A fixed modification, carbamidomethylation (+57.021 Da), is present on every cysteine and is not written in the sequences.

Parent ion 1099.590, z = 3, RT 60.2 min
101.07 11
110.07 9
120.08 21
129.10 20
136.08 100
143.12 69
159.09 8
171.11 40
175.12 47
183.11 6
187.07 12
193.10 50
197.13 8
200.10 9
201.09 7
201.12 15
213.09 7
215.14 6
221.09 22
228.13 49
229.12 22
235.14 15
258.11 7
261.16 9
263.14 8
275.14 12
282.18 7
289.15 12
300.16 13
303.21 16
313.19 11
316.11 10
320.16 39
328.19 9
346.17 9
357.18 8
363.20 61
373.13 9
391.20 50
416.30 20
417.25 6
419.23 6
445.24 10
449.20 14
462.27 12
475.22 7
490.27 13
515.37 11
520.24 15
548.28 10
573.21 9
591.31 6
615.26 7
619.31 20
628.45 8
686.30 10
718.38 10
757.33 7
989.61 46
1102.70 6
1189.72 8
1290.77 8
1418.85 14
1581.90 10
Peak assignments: y1 175.12, y2 303.21, y3 416.30, y4 515.37, y5 628.45, y8 989.61, y9 1102.70, y10 1189.72, y11 1290.77, y13 1418.85, y14 1581.90, b2 171.11, b3 228.13, b4 391.20, b5 490.27, b6 619.31, b7 718.38, a2 143.12, a4 363.20, a5 462.27, a6 591.31, internal SL-H2O 183.11, internal GE 187.07, internal GY-CO 193.10, internal AQ 200.10, internal AE 201.09, internal SL 201.12, internal GY 221.09, internal VE 229.12, internal YV-CO 235.14, internal AGE 258.11, internal YV 263.14, internal EVA 300.16, internal LAQ 313.19, internal EDA 316.11, internal VGY 320.16, internal VEV 328.19, internal EVAG 357.18, internal AGED 373.13, internal VGYV 419.23, internal GYVE 449.20, imm Q 101.07, imm Y 136.08
Leading candidate: AVGYVEVAGEDAELAQLYGATSLPTYLVIKR
Estimated probability: 99%
Other possibilities: none in contention
Mods: none | Elemental formula: C150H238N36O47 | Matched intensity: 82% | Bond coverage: 17 of 30 | Order taken from the database: A1-V2, A8-L17, G19-A20, P24-Y26

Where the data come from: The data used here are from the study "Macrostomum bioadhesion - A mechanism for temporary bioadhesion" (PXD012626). Origin (species): Macrostomum lignano. Sample conditions: strain: DV1. Peptides were generated by digestion with trypsin. MS/MS on Q Exactive, fragmentation by HCD.